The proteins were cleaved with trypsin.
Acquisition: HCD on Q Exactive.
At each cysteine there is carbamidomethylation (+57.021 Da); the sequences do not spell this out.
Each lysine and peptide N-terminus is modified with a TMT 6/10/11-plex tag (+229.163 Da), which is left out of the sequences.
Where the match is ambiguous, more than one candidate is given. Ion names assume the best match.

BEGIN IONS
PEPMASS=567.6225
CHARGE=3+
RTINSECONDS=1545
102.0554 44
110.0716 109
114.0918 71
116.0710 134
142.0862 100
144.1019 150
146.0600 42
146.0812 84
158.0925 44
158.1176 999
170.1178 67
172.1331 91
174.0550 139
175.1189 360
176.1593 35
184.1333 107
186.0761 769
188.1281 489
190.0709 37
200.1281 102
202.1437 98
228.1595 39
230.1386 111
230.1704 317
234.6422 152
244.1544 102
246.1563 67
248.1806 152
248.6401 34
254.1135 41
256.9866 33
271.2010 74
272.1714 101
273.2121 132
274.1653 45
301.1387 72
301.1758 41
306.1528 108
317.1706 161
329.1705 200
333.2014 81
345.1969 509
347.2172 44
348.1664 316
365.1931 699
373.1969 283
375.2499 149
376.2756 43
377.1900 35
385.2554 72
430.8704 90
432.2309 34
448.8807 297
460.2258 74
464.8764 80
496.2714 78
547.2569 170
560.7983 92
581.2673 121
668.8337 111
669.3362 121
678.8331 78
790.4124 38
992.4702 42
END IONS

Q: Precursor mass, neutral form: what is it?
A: 1699.846 Da [(m/z − 1.00728) × 3].

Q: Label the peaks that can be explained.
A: 175.1189 is y1 | 365.1931 is y2 | 581.2673 is y4 | 678.8331 is y9^2 | 345.1969 is b1 | 432.2309 is b2 | 547.2569 is b3 | 560.7983 is b6^2 | 668.8337 is b8^2 | 158.0925 is y1-17 | 348.1664 is y2-17 | 230.1704 is cleaved tag | 669.3362 is b8^2 M+1

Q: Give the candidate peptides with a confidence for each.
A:
- DSDKTDTDW[Trp->Kynurenin]R (90%)

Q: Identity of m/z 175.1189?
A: m/z 175.1189 corresponds to y1, i.e. the last residue (R), charge 1+.

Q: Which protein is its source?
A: Eukaryotic translation initiation factor 4B (Eif4b, Q8BGD9), residues 191 to 200.

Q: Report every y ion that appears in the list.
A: y1, y2, y4 and y9.